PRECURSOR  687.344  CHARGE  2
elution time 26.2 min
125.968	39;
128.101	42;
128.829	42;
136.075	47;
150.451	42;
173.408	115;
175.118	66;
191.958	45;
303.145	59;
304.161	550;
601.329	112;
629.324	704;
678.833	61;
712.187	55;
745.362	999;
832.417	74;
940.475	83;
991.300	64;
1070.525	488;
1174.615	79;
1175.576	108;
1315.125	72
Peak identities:
175.118  y1 +R
304.161  y2 +E
629.324  y5 +PLD
940.475  y8 +PVD
745.362  b6
1070.525  b9 +PLD
303.145  b2-NH3
678.833  parent-NH3++
136.075  imm. Y
Matches: {"YRNPVDPLDER": "90%"}
Formula: C59H92N18O20
Calculated monoisotopic mass: 1372.6735 Da
Protein: Aminopeptidase (pepN, A0A0D8FXE1)
Location: 705-715
Species: Ferrimicrobium acidiphilum

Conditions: This one is from Ferrimicrobium acidiphilum DSM 19497. Recorded for this sample: strain: DSM 19497; material: cells. Digestion: trypsin. Data were collected with HCD fragmentation on Orbitrap Fusion.